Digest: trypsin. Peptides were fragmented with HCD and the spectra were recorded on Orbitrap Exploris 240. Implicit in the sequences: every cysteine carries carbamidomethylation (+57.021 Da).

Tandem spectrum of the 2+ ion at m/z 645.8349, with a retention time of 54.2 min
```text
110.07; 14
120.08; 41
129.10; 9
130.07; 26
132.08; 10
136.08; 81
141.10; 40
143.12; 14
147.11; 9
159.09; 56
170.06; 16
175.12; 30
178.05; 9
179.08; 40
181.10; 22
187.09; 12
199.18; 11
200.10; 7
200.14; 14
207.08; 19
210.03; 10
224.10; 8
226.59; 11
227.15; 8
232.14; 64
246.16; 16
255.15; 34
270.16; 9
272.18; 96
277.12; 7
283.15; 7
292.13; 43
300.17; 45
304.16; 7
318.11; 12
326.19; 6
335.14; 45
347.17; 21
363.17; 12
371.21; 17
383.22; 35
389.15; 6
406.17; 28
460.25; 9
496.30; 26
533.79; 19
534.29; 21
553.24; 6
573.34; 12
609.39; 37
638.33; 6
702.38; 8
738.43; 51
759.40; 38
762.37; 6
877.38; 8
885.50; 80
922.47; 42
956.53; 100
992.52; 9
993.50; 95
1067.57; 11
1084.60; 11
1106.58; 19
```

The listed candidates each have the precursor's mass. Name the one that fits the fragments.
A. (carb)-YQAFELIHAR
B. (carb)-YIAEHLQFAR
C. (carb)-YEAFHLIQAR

The answer is (carb)-YQAFELIHAR, option A. Count of matched b and y ions: 13 for A, 4 for B and 4 for C.

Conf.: 85%
Identified fragments: {"175.12": "y1", "246.16": "y2", "383.22": "y3", "496.30": "y4", "609.39": "y5", "738.43": "y6", "885.50": "y7", "956.53": "y8", "1084.60": "y9", "207.08": "b1", "335.14": "b2", "406.17": "b3", "553.24": "b4", "1067.57": "y9-17", "533.79": "y9-18(2+)", "534.29": "y9-17(2+)", "318.11": "b2-17", "389.15": "b3-17", "179.08": "a1", "200.10": "internal-QA", "277.12": "internal-FE", "110.07": "imm(H)", "120.08": "imm(F)", "136.08": "imm(Y)"}